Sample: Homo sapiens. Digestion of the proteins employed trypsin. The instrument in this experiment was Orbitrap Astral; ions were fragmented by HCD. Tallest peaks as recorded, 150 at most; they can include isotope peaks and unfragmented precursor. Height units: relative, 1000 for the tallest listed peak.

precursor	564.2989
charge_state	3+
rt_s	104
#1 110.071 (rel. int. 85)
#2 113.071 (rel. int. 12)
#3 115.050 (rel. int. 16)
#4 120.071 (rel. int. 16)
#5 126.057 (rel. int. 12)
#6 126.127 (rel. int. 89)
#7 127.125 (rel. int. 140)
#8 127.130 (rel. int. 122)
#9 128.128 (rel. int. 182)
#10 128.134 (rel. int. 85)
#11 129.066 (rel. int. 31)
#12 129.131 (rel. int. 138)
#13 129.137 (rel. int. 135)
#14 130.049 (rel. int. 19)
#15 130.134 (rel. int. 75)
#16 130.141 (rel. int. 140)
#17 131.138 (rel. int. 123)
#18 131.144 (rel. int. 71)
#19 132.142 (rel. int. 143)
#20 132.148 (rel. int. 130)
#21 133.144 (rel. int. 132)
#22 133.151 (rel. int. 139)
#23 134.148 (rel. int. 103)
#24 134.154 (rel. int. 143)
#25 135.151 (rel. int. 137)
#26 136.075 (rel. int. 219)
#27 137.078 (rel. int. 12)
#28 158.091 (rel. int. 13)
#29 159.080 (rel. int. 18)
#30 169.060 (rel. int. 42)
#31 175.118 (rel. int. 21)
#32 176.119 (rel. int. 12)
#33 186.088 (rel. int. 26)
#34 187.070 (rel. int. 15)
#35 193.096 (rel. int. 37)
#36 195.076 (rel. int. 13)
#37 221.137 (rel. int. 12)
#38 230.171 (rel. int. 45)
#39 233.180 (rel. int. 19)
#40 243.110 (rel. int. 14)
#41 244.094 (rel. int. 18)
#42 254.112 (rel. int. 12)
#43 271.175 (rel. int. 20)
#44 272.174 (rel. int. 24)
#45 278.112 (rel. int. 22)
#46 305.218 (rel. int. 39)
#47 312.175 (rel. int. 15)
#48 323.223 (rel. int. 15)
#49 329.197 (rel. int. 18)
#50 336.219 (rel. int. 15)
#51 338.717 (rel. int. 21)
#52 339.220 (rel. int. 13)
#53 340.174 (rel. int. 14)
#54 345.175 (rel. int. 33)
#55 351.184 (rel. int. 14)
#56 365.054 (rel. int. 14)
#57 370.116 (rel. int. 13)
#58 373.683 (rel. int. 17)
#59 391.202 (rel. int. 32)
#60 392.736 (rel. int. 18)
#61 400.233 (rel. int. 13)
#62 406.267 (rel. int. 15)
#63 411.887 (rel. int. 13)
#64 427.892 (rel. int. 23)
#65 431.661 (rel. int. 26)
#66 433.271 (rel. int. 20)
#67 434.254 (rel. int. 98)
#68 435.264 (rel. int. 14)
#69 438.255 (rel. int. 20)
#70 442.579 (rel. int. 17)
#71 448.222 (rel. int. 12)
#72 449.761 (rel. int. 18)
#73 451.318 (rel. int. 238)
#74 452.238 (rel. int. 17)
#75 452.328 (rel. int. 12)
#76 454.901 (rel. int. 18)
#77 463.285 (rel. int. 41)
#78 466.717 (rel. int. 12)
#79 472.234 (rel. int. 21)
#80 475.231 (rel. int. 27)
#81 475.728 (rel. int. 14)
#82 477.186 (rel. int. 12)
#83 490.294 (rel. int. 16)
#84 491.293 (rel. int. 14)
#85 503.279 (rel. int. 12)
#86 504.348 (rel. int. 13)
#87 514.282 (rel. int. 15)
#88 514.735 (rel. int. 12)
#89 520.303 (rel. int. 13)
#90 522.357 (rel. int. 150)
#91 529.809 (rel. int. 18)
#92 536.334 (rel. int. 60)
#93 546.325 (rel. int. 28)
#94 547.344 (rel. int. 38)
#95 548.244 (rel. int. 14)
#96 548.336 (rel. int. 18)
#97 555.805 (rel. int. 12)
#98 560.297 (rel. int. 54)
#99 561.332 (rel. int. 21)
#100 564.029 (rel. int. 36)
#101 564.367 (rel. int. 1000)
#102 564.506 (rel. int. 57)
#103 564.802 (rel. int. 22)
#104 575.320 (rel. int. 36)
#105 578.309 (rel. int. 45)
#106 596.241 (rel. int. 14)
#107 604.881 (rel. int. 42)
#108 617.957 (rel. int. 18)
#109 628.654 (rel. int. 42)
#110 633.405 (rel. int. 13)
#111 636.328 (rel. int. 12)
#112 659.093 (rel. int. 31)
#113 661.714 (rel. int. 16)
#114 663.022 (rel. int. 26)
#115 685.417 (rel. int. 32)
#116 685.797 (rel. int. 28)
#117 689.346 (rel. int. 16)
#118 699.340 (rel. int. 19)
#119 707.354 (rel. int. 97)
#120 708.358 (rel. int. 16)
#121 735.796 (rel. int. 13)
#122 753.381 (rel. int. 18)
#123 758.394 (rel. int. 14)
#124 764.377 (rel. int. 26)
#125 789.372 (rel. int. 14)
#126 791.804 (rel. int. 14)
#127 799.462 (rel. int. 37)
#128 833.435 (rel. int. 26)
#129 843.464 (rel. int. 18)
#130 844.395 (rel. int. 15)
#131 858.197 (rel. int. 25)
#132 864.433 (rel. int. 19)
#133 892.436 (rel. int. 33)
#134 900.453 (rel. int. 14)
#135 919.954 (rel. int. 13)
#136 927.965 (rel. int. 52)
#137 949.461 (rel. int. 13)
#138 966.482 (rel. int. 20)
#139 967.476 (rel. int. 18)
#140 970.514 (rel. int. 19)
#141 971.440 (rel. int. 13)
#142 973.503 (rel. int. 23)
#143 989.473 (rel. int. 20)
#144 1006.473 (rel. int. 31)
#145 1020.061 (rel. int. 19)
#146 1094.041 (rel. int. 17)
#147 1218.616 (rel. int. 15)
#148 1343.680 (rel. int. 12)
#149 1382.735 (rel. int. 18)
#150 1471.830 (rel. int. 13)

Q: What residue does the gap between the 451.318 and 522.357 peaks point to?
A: Gap of 71.039 observed, consistent with residue mass 71.037 for alanine (A).

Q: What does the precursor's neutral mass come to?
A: 1689.875 Da; that is (m/z − 1.00728) times 3.

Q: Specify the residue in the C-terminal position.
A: K (lysine).

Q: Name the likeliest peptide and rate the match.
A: {"(tmtpro)-ESGEGQGGYAK(tmtpro)": "99%"}

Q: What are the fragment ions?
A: 126.127 reporter, 127.125 reporter, 127.130 reporter, 128.128 reporter, 128.134 reporter, 129.131 reporter, 129.137 reporter, 130.134 reporter, 130.141 reporter, 131.138 reporter, 131.144 reporter, 132.142 reporter, 132.148 reporter, 133.144 reporter, 133.151 reporter, 134.148 reporter, 134.154 reporter, 135.151 reporter, 136.075 imm. Y, 137.078 imm. Y M+1, 243.110 GQG internal, 244.094 GEG internal, 278.112 GGY internal, 400.233 y5(2+), 406.267 a1, 434.254 b1, 451.318 y1, 503.279 b2-18, 504.348 y2-18, 522.357 y2, 560.297 b3-18, 578.309 b3, 685.417 y3, 689.346 b4-18, 707.354 b4, 708.358 b4 M+1, 764.377 b5, 799.462 y5, 864.433 a6, 892.436 b6, 949.461 b7, 1006.473 b8

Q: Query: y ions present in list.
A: y1, y2, y3 and y5.

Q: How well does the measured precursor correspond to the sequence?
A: The calculated m/z equals 564.3012; accordingly, the error equals -4.2 ppm.